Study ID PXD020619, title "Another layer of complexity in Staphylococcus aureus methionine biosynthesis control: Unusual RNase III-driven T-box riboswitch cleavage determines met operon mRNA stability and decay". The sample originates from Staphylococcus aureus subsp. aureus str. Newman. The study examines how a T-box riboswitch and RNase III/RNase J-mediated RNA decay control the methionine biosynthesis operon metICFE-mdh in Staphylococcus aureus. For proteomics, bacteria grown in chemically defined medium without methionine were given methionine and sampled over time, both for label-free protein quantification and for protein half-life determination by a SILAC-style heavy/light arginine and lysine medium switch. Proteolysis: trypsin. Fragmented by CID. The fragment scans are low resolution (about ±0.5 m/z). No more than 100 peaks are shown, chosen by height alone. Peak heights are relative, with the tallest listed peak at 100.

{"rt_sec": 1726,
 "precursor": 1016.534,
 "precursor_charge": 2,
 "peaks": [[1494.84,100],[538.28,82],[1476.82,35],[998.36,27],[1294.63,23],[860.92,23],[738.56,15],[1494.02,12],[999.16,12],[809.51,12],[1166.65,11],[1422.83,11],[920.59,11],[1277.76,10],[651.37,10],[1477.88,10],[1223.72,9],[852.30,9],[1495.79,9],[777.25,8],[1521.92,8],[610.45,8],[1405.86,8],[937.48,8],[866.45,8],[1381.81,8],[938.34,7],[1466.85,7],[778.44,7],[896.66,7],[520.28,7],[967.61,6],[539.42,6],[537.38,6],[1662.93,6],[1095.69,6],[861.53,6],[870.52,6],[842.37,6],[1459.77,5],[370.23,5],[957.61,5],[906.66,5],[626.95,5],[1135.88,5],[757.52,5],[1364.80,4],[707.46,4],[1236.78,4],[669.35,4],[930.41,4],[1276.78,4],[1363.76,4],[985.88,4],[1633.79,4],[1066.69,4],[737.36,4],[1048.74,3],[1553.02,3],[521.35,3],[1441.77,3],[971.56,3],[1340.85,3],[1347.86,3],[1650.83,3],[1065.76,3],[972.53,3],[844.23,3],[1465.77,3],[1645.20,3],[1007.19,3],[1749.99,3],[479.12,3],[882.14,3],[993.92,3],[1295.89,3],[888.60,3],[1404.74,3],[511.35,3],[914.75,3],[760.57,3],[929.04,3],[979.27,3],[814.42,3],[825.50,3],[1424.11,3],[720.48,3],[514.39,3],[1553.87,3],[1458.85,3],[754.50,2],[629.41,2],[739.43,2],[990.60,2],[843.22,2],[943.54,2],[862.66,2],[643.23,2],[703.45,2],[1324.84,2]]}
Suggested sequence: K(+8)SSAEVQQTQQASIPASQK(+8) 99%
Elemental formula: C71[13C]12H142N22[15N]4O32
Calculated monoisotopic mass: 2031.0567 Da
Share of listed intensity explained: 59%
Bond coverage: 11 of 18
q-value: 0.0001
Neutral mass: 2031.053 Da
Stretches of unproven order: K1-A4, A12-S13, P15-A16, Q18-K19
Fragment ions: y3 = 370.23; y5 = 538.28; y6 = 651.37; y8 = 809.51; y9 = 937.48; y10 = 1065.76; y11 = 1166.65; y13 = 1422.83; y14 = 1521.92; y15 = 1650.83; b5 = 511.35; b6 = 610.45; b8 = 866.45; b9 = 967.61; b10 = 1095.69; b11 = 1223.72; b13 = 1381.81; b14 = 1494.84; b16 = 1662.93; b17 = 1749.99; y5-18 = 520.28; y9-17 = 920.59; y13-18 = 1404.74; y13-17 = 1405.86; y15-17 = 1633.79; b13-18 = 1363.76; b13-17 = 1364.80; b14-18 = 1476.82; y7 or b7 = 738.56; b12-17 or y12-17 = 1277.76; y12 or b12 = 1294.63; y5 isotope = 539.42; b14 isotope = 1495.79